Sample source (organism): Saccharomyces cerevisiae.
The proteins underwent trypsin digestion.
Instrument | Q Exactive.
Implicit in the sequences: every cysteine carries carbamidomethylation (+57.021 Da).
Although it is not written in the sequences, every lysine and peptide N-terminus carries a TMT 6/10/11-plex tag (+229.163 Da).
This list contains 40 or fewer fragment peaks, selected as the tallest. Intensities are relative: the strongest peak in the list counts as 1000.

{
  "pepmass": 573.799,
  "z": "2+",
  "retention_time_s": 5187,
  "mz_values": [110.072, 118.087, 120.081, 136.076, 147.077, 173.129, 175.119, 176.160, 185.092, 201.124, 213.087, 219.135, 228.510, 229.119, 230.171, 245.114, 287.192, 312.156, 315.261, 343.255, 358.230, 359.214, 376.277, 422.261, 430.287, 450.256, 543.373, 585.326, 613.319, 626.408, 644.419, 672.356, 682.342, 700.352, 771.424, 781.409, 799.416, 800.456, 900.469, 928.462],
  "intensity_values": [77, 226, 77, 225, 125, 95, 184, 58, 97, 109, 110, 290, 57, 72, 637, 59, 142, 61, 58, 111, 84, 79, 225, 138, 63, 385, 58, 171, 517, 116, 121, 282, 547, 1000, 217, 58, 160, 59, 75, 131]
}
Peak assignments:
y1 +V	118.087
y2 +T	219.135
b1 +G	287.192
b2 +Y	450.256
b3 +Y	613.319
b4 +S	700.352
b5 +V	799.416
b6 +E	928.462
y2-H2O	201.124
b4-H2O	682.342
b5-H2O	781.409
a2	422.261
a3	585.326
a4	672.356
a5	771.424
a6	900.469
VE internal	229.119
imm. Y	136.076
tag ion	230.171
Sequence: GYYSVETV
Posterior probability: 0.99
Mods: only the fixed ones
Calculated monoisotopic mass: 1145.5807 Da
Backbone bonds with an ion: 7 of 7
Measured neutral mass: 1145.583 Da
Peptide ends: one end was not made by the enzyme
Residues whose order the peaks leave open: none